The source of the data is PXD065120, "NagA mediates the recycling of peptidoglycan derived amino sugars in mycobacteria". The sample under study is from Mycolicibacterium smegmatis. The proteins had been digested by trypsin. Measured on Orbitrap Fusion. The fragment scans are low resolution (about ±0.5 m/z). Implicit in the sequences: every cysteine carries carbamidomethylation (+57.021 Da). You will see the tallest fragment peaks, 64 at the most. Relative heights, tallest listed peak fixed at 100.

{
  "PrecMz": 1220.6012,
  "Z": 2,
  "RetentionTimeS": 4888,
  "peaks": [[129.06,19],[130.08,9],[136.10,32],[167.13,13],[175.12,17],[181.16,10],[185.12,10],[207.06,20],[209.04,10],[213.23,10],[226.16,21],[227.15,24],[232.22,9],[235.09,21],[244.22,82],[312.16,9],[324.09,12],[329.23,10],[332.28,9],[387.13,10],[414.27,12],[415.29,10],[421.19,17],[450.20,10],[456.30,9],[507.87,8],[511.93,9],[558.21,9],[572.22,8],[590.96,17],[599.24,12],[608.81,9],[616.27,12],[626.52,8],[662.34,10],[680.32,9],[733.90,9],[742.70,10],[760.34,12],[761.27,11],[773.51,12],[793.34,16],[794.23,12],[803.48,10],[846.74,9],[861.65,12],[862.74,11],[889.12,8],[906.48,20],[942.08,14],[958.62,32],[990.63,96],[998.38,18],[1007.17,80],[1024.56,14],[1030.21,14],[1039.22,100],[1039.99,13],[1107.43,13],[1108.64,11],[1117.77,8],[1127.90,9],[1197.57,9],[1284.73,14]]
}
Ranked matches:
1. YAEPPPESTAIIM[Oxidation]YTSGTTGLPK, 0.99
Molecular formula: C109H170N24O37S; Monoisotopic mass: 2439.1879 Da; Error: -0.0 ppm; Matched intensity: 43%; Bonds covered: 11 of 22; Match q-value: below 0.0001; Organism: Mycolicibacterium smegmatis; Residues whose order the peaks leave open: Y1-A2, P6-I11, I12-M13, S16-G17, G20-L21, P22-K23
Fragment ions:
y20 2+ 1039.22
y19 2+ 990.63
y2 244.22
y2-NH3 227.15
b2 235.09
y2-H2O 226.16
a2 207.06
y1-H2O 129.06
y12 1284.73
y10 1024.56
y18 2+ 942.08
y8 760.34
y9 861.65
y6 616.27
y4 414.27
b5 558.21